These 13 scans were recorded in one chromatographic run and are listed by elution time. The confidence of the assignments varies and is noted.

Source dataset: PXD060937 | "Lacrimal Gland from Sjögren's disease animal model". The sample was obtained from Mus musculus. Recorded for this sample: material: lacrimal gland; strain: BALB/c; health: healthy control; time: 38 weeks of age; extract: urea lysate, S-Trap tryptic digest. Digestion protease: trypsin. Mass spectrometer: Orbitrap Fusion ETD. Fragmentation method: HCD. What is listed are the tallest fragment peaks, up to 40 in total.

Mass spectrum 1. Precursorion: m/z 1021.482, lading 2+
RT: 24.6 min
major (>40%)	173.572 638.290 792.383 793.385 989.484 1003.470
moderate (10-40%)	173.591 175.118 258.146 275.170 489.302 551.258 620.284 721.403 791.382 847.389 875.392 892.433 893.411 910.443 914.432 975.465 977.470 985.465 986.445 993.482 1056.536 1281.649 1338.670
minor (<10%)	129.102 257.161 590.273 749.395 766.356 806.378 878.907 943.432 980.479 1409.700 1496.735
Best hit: GVM(+15.99)GGQSAGPQHTEAETIQK
Estimated confidence: strong
Backbone bonds with an ion: 8 of 19 | Stretches of unproven order: G1-V2, M3-Q6, P10-Q11, H12-E16, T17-I18, Q19-K20
Fragment annotation: a2 = 129.10, y2-18 = 257.16, y2-17 = 258.15, y2 = 275.17, y4 = 489.30, b18-18^2 = 875.39, y18^2 = 943.43, b11 = 986.45, precursor-64^2 = 989.48, y9 = 1056.54, y11 = 1281.65, y12 = 1338.67, y13 = 1409.70, y14 = 1496.74

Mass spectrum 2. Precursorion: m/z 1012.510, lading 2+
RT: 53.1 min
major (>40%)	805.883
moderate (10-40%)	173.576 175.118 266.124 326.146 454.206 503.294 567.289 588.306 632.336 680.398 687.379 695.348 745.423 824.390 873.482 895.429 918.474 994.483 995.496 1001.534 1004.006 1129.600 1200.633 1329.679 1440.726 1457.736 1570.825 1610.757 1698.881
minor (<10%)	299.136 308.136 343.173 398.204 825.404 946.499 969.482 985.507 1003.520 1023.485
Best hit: TSHQLQEAQQQLESLQR
Estimated confidence: very strong
Backbone bonds with an ion: 13 of 16 | Stretches of unproven order: T1-S2, S14-Q16
Fragment annotation: y1 = 175.12, int. HQ = 266.12, b3-18 = 308.14, b3 = 326.15, b4 = 454.21, y4 = 503.29, b5 = 567.29, y5 = 632.34, b6 = 695.35, y6 = 745.42, b7 = 824.39, y7 = 873.48, b8 = 895.43, y15^2 = 918.47, a9 = 995.50, y8 = 1001.53, precursor-17^2 = 1004.01, b9 = 1023.49, y9 = 1129.60, y10 = 1200.63, y11 = 1329.68, y12 = 1457.74, y13 = 1570.83, y14 = 1698.88

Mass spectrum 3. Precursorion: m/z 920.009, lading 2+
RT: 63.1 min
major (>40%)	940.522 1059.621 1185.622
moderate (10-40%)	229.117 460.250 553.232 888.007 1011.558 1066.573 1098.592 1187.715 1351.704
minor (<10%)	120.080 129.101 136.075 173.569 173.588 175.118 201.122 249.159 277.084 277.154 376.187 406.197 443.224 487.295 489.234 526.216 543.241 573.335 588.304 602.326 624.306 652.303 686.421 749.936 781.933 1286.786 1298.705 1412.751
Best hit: YLEM(+15.99)VKPYILLPSTR
Estimated confidence: very strong
Backbone bonds with an ion: 9 of 14 | Stretches of unproven order: Y1-L2, P7-I9, P12-T14
Fragment annotation: immonium Y = 136.08, y1 = 175.12, a2 = 249.16, int. EM(+15.99) = 277.08, b2 = 277.15, b3 = 406.20, y4-17 = 443.22, y4 = 460.25, b4-64 = 489.23, b4 = 553.23, y5 = 573.34, b5-64 = 588.30, a5 = 624.31, b5 = 652.30, y6 = 686.42, y13-64^2 = 749.94, y13^2 = 781.93, precursor-64^2 = 888.01, y9 = 1059.62, y10 = 1187.72, y11 = 1286.79
Further peaks fit a co-eluting peptide: IDAENLSSAPQLDQALR, 2+, precursor 920.97. Ions: b2 = 229.12, y4 = 487.30, b5 = 543.24, y5 = 602.33, y8 = 940.52, y9 = 1011.56, y10 = 1098.59, y11 = 1185.62, y12 = 1298.71, y13 = 1412.75

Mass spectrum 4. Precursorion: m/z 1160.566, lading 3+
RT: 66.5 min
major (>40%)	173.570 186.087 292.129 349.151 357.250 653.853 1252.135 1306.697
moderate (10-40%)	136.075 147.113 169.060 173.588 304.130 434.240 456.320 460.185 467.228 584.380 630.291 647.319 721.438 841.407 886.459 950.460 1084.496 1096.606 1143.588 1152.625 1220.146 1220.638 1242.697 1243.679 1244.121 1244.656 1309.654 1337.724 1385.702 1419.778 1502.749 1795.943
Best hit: GQYQGLSQDPNSLSNLDQDLPNNM(+15.99)IHQVPIK
Estimated confidence: strong
Backbone bonds with an ion: 12 of 30 | Stretches of unproven order: G1-Q2, Q4-L6, S7-Q8, P10-D19, P21-I25, P29-I30
Fragment annotation: immonium Y = 136.08, y1 = 147.11, b2-17 = 169.06, b2 = 186.09, int. QY = 292.13, b3 = 349.15, y3 = 357.25, y4 = 456.32, b4-17 = 460.19, y5 = 584.38, b6-17 = 630.29, b6 = 647.32, y11^2 = 653.85, y6 = 721.44, y22-64^2 = 1220.15, y22-64^2 13C = 1220.64, y11-64 = 1242.70, y22^2 = 1252.14, y11 = 1306.70, y23^2 = 1309.65, y12 = 1419.78

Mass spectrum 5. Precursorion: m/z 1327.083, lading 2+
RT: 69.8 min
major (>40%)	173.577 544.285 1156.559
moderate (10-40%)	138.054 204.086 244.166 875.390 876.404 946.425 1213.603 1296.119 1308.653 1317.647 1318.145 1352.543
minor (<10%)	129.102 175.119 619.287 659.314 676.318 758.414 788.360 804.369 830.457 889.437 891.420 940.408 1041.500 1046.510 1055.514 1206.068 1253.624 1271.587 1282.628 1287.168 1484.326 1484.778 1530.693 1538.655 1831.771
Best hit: SFTGMLGGASSGAEEDPLASEDPSNAR
Estimated confidence: strong
Backbone bonds with an ion: 9 of 26 | Stretches of unproven order: S1-A9, S10-E15, P17-L18, P23-A26
Fragment annotation: y1 = 175.12, y5 = 544.29, b6-18 = 619.29, y6 = 659.31, b7-18 = 676.32, y7 = 788.36, b9-18 = 804.37, y8 = 875.39, y9 = 946.43, y10-18 = 1041.50, y11 = 1156.56, y12 = 1271.59, y18 = 1831.77

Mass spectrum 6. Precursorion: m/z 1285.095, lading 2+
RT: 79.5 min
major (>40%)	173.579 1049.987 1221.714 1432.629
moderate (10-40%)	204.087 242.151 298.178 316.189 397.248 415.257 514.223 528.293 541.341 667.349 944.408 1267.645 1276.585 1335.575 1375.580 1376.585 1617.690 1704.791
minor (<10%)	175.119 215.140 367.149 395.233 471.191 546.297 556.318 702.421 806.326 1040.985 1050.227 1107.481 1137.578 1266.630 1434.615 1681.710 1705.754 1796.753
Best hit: LQTQPPSLSGQPPMYSGTLDC(+45.99)FR
Estimated confidence: strong
Backbone bonds with an ion: 9 of 22 | Stretches of unproven order: L1-Q2, T3-Q4, P5-S9, G10-Q11, P13-M14, S16-D20, C21-F22
Fragment annotation: y1 = 175.12, b2 = 242.15, int. PSL = 298.18, int. PPSL = 395.23, y3 = 471.19, y8 = 944.41, y19-18^2 = 1040.99, y19^2 = 1049.99, y9 = 1107.48, b11 = 1137.58, precursor-17^2 = 1276.59, y11 = 1335.58, y12 = 1432.63, y14 = 1617.69

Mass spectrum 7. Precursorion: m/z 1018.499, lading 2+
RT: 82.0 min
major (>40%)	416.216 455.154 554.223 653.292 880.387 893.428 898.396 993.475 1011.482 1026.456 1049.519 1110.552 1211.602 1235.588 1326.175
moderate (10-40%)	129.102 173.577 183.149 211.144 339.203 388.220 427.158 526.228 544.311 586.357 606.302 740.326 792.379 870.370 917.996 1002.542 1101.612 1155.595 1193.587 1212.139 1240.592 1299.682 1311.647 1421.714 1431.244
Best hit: DIPLQSAATLGVNPC(+45.99)TAYR
Estimated confidence: weak
Fragment annotation: y7 = 870.37, y9 = 1026.46, y11 = 1240.59

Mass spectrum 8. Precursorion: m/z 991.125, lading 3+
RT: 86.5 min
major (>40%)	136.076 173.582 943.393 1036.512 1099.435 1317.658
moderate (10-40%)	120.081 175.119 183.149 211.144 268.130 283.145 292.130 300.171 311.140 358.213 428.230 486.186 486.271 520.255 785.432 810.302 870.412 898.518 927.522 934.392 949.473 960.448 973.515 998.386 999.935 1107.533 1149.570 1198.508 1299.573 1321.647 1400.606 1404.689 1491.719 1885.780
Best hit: TSPIFQWLIPDSADTTVTSTHC(+45.99)AYDR
Estimated confidence: strong
Backbone bonds with an ion: 8 of 25 | Stretches of unproven order: T1-L8, P10-D14, S19-T20, H21-D25
Fragment annotation: immonium F = 120.08, immonium Y = 136.08, y1 = 175.12, int. PI-28 = 183.15, int. PI = 211.14, b3-18 = 268.13, int. WL = 300.17, int. PIF = 358.21, int. QWL = 428.23, int. PDSAD = 486.19, int. PIFQ = 486.27, y6 = 810.30, y17-18^2 = 934.39, y17^2 = 943.39, b8 = 973.52, y8 = 998.39, y18^2 = 999.94, y9 = 1099.44, y10 = 1198.51, y12 = 1400.61, y17 = 1885.78

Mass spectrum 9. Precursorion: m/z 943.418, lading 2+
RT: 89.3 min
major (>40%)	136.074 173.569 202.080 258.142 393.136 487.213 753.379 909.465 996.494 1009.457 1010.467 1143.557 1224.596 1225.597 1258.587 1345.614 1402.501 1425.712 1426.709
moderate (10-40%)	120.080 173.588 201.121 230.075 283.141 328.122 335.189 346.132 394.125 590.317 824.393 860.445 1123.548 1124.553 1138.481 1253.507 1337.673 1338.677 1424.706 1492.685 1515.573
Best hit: SLGLIC(+45.99)DEC(+45.99)PIGYTGPR
Estimated confidence: strong
Backbone bonds with an ion: 7 of 16 | Stretches of unproven order: S1-L2, E8-C9, P10-R17
Fragment annotation: immonium Y = 136.07, b2 = 201.12, b3 = 258.14, y8 = 860.45, y10 = 1138.48, y11 = 1253.51, y12 = 1402.50, y13 = 1515.57

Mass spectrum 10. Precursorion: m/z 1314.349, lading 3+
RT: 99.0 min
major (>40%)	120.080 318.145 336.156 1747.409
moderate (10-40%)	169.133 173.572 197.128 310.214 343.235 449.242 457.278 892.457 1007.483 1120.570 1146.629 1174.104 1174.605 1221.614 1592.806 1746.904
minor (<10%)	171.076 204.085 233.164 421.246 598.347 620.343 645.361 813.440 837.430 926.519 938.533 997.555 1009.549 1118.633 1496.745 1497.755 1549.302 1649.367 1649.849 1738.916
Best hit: STFLPVLSSVQNLAHPPEVVLTDFQTLDGSQYNPVK
Estimated confidence: strong
Backbone bonds with an ion: 12 of 35 | Stretches of unproven order: S1-F3, P5-V6, L7-H15, P16-D23, F24-Q25, G29-Q31, P34-K36
Fragment annotation: immonium F = 120.08, int. PV-28 = 169.13, b2-18 = 171.08, int. PV = 197.13, int. LPV = 310.21, b3-18 = 318.15, b3 = 336.16, y3 = 343.24, a4 = 421.25, b4 = 449.24, y4 = 457.28, y5 = 620.34, b6 = 645.36, y8 = 892.46, y9 = 1007.48, y10 = 1120.57, y21^2 = 1174.10, y21^2 13C = 1174.61, y11 = 1221.61, y13 = 1496.75, y13 13C = 1497.76, y32^2 = 1746.90, y32^2 13C = 1747.41

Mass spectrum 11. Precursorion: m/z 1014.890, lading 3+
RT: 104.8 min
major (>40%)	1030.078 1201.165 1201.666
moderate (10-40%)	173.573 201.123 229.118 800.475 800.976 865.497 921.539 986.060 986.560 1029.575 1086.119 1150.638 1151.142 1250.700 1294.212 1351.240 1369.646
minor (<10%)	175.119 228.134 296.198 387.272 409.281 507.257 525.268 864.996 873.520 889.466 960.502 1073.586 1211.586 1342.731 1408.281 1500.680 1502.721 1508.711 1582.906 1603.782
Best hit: EVLNSVTELSEIEPNVFLRPFLEVIR
Estimated confidence: very strong
Backbone bonds with an ion: 15 of 25 | Stretches of unproven order: E1-V2, P14-R19, P20-E23, V24-I25
Fragment annotation: y1 = 175.12, a2 = 201.12, int. LN = 228.13, b2 = 229.12, y3 = 387.27, b5-18 = 525.27, y13^2 = 800.48, y13^2 13C = 800.98, y14^2 = 865.00, y14^2 13C = 865.50, y7 = 873.52, y15^2 = 921.54, y16^2 = 986.06, y16^2 13C = 986.56, y17^2 = 1029.58, y17^2 13C = 1030.08, y18^2 = 1086.12, y19^2 = 1150.64, y19^2 13C = 1151.14, y20^2 = 1201.17, y20^2 13C = 1201.67, y21^2 = 1250.70, y22^2 = 1294.21, y23-17^2 = 1342.73, y23^2 = 1351.24, y13-17 = 1582.91
Further peaks fit a co-eluting peptide: LISLTDENALAGNEELTVK, 2+, precursor 1015.54. Ions: y8 = 889.47, y9 = 960.50, y10 = 1073.59, y15 = 1603.78

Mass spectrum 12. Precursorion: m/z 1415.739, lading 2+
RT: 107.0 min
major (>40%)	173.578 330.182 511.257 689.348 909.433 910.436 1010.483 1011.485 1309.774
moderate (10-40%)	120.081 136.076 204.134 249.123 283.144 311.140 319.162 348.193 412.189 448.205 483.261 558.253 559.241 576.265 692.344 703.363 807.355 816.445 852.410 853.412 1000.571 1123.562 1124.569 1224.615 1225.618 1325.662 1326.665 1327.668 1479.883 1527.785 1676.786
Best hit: LLNQLQYC(+45.99)EEAGIPLVAIIGEQELK
Estimated confidence: weak
Fragment annotation: immonium Y = 136.08, y6 = 703.36, y7 = 816.45, y9 = 1000.57, y12 = 1309.77, y14 = 1479.88

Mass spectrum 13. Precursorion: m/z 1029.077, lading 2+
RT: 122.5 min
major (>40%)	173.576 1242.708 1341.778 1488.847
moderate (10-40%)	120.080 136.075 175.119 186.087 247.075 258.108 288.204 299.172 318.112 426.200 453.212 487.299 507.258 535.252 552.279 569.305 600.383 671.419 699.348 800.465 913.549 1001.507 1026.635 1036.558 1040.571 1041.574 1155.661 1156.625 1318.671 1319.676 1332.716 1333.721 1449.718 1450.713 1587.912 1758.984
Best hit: NALGNVFVSELLEALAQLR
Estimated confidence: very strong
Backbone bonds with an ion: 14 of 18 | Stretches of unproven order: N1-A2, G4-N5, S9-E10, A16-Q17
Fragment annotation: immonium F = 120.08, y1 = 175.12, b2 = 186.09, y2 = 288.20, b3 = 299.17, b5-17 = 453.21, y4 = 487.30, b6-17 = 552.28, b6 = 569.31, y5 = 600.38, y6 = 671.42, b7-17 = 699.35, y7 = 800.47, y8 = 913.55, y9 = 1026.64, y11 = 1242.71, y12 = 1341.78, y13 = 1488.85, y14 = 1587.91, y16 = 1758.98